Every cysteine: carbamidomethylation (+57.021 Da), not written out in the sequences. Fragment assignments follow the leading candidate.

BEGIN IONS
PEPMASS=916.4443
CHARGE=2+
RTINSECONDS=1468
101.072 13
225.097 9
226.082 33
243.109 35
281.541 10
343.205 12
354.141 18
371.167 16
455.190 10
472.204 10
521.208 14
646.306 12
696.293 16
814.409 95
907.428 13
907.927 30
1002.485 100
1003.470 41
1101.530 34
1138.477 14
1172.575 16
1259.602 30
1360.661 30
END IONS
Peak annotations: 101.07: a(1); 225.10: b(2)-H2O; 226.08: b(2)-NH3; 243.11: b(2); 343.21: y(3); 354.14: b(3)-NH3; 371.17: b(3); 455.19: b(4)-NH3; 472.20: int PASSE; 646.31: y(6); 814.41: y(8); 907.43: parent-H2O²⁺; 907.93: parent-NH3²⁺; 1002.49: y(10); 1101.53: y(11); 1172.58: y(12); 1259.60: y(13); 1360.66: b(14)
Suggested sequence: QNQTTSAVSTPASSETSK[+8.0142]
Confidence in the match: 99%
Chemical formula: C66[13C]6H122N20[15N]2O33
Cleavages seen: 10 of 17
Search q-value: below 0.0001
Stretches of unproven order: Q1-N2, S9-T10, P11-A12, T16-K18

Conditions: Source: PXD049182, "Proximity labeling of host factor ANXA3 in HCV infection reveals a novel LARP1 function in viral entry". The study looks for host proteins near annexin A3 (ANXA3) in hepatitis C virus-infected hepatoma cells, using BioID2 proximity labeling with SILAC quantification. ANXA3-BioID2 or BioID2-only cells, HCV-infected or uninfected, were biotin-labeled. Sample details: organism: Homo sapiens; hepatitis C virus; strain: Huh7.5; material: cell lysate streptavidin pull-down; extract: biotinylated proteins, streptavidin enrichment, in-gel trypsin digest. The digesting enzyme was trypsin. Acquired on Q Exactive with HCD.